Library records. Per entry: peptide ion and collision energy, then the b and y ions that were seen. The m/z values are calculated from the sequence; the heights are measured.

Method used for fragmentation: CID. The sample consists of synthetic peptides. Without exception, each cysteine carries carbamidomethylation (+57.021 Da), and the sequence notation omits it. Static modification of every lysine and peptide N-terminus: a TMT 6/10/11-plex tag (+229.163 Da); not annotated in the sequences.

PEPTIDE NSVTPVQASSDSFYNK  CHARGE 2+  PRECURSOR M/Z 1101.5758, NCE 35
- [344.213, 10] "b1"
- [376.276, 7] "y1"
- [431.245, 27] "b2"
- [490.319, 11] "y2"
- [530.314, 40] "b3"
- [588.790, 3] "y8++"
- [631.361, 76] "b4"
- [653.382, 17] "y3"
- [728.414, 1] "b5"
- [786.399, 2] "y12++"
- [800.450, 13] "y4"
- [827.482, 24] "b6"
- [836.923, 1] "y13++"
- [886.457, 5] "y14++"
- [887.482, 100] "y5"
- [955.541, 28] "b7"
- [1002.509, 11] "y6"
- [1026.578, 19] "b8"
- [1089.541, 9] "y7"
- [1113.610, 5] "b9"
- [1176.573, 35] "y8"
- [1200.642, 4] "b10"
- [1247.611, 34] "y9"
- [1315.669, 57] "b11"
- [1375.669, 18] "y10"
- [1402.701, 4] "b12"
- [1474.738, 4] "y11"
- [1549.770, 5] "b13"
- [1571.790, 93] "y12"
- [1672.838, 29] "y13"
- [1712.833, 5] "b14"
- [1771.906, 5] "y14"
- [1826.876, 6] "b15"
- [1858.938, 6] "y15"

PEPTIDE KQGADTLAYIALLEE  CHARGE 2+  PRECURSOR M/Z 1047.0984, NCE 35
- [587.428, 8] "b1"
- [622.374, 23] "b8++"
- [703.906, 41] "b9++"
- [760.448, 29] "b10++"
- [795.966, 100] "b11++"
- [843.545, 2] "b4"
- [852.508, 35] "b12++"
- [909.050, 9] "b13++"
- [958.572, 7] "b5"
- [973.572, 28] "b14++"
- [1172.704, 3] "b7"
- [1243.741, 5] "b8"
- [1406.804, 4] "b9"
- [1519.888, 4] "b10"
- [1590.926, 2] "b11"

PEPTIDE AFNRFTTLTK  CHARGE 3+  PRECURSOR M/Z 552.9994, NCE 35
- [301.207, 12] "b1"
- [346.231, 12] "y4++"
- [359.714, 58] "b4++"
- [376.276, 46] "y1"
- [433.248, 12] "b5++"
- [448.276, 17] "b2"
- [470.289, 8] "y6++"
- [477.323, 100] "y2"
- [483.772, 8] "b6++"
- [534.295, 8] "b7++"
- [562.319, 12] "b3"
- [590.407, 54] "y3"
- [641.361, 21] "b9++"
- [678.896, 38] "y9++"
- [691.455, 38] "y4"
- [792.503, 21] "y5"
- [939.571, 25] "y6"

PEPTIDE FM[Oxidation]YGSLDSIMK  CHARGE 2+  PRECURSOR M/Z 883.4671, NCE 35
- [376.276, 25] "y1"
- [377.239, 12] "b1"
- [507.316, 25] "y2"
- [707.432, 100] "y4"
- [822.459, 12] "y5"
- [1059.502, 62] "b7"
- [1079.597, 25] "y8"
- [1242.660, 12] "y9"